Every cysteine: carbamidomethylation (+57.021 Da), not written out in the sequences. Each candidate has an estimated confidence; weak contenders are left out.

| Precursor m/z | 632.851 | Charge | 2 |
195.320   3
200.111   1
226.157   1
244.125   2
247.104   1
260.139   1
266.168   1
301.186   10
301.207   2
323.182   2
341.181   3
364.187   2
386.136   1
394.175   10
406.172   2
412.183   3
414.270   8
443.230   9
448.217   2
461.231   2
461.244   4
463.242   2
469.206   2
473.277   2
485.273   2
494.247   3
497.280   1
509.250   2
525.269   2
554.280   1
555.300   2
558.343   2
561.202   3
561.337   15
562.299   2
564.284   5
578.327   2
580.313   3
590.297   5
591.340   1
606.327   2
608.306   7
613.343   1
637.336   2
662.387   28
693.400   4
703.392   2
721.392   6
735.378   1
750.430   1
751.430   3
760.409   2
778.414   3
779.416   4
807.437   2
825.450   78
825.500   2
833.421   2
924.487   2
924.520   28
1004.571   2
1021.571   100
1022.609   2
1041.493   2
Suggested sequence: SGVPVYTFLGPK
Confidence: very high, 99%
PTMs: none
Backbone bonds with an ion: 7 of 11
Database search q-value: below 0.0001
Protein: Amino-acid acetyltransferase, mitochondrial (arg6, O94330)
Residues: 329-340
Observed mass: 1263.687 Da
Residues whose order the peaks leave open: S1-V3, G10-K12
Identified fragments: 226.157 (y2-H2O), 244.125 (b3), 301.186 (y3), 323.182 (y6-NH3++), 341.181 (b4), 364.187 (internal VYT), 394.175 (internal YTF-H2O), 412.183 (internal YTF), 414.270 (y4), 525.269 (internal YTFL), 561.337 (y5), 608.306 (internal PVYTF), 662.387 (y6), 721.392 (internal PVYTFL), 807.437 (y7-H2O), 825.450 (y7), 833.421 (b8-H2O), 924.520 (y8), 1021.571 (y9)

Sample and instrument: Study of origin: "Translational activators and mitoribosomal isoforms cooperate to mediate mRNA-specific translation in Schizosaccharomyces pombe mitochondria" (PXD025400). The sample was prepared from Schizosaccharomyces pombe 927. Digestion was done with trypsin. Instrument for these spectra: timsTOF Pro.